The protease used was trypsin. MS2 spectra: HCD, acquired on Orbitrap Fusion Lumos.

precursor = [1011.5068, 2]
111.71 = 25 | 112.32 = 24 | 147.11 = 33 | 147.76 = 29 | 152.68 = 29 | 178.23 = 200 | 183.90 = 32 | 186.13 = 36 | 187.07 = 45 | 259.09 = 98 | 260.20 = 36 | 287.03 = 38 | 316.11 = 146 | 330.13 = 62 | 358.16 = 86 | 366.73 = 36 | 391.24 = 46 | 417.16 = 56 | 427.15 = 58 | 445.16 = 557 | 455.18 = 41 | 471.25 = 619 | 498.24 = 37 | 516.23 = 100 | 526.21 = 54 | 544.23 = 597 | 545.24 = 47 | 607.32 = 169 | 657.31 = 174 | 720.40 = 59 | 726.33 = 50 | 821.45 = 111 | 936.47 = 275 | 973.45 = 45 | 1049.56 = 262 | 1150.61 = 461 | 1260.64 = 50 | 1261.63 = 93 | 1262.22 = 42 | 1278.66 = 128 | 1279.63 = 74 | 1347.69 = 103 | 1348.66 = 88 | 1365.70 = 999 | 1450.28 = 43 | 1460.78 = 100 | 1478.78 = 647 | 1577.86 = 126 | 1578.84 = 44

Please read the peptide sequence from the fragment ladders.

The precursor ion at m/z 1011.5068 carries charge 2+, so its neutral mass is 2020.999 Da.

y series, C-terminal end first, starting from the mass of water plus a proton (19.018):
y1 147.11: +128.09 = K
y2 260.20: +113.09 = L/I
y3 391.24: +131.04 = M
y5 607.32: +216.08 = tentatively D + T, or E + S, order unknown
y6 720.40: +113.08 = L/I
y7 821.45: +101.05 = T
y8 936.47: +115.02 = D
y9 1049.56: +113.09 = L/I
y10 1150.61: +101.05 = T
y11 1278.66: +128.05 = Q
y12 1365.70: +87.04 = S
y13 1478.78: +113.08 = L/I
y14 1577.86: +99.08 = V
The gap from the last y ion to the whole peptide (MH+) is 444.15, which corresponds to a gap, not read here

b series from the N-terminal end, starting value H+ (1.007):
b? 187.07: +186.06 = tentatively W, or A + D, or E + G, order unknown
b? 316.11: +129.04 = E
b? 445.16: +129.05 = E
b? 544.23: +99.07 = V
b? 657.31: +113.08 = L/I
b? 973.45: +316.14 = tentatively C(+57.02) + R, order unknown

That gives [gap 186.06]EEVLSQTLDTL[gap 216.08]MLK; these steps do not settle the rest. Read L as L or I.

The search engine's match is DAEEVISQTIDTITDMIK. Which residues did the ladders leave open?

DA weighs 186.064, for the gap of 186.06.
TD weighs 216.075, for the gap of 216.08.
Whole peptide: calculated 2020.987 Da, measured 2020.999.

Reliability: very strong
Marked peaks: [(147.11, "y1+"), (187.07, "b2+"), (259.09, "internal-EE"), (260.20, "y2+"), (316.11, "b3+"), (330.13, "internal-AEE"), (358.16, "internal-EEV"), (391.24, "y3+"), (417.16, "a4+"), (427.15, "b4-H2O+"), (445.16, "b4+"), (516.23, "a5+"), (526.21, "b5-H2O+"), (544.23, "b5+"), (607.32, "y5+"), (657.31, "b6+"), (720.40, "y6+"), (726.33, "b7-H2O+"), (821.45, "y7+"), (936.47, "y8+"), (973.45, "b9+"), (1049.56, "y9+"), (1150.61, "y10+"), (1260.64, "y11-H2O+"), (1261.63, "y11-NH3+"), (1278.66, "y11+"), (1347.69, "y12-H2O+"), (1348.66, "y12-NH3+"), (1365.70, "y12+"), (1460.78, "y13-H2O+"), (1478.78, "y13+"), (1577.86, "y14+")]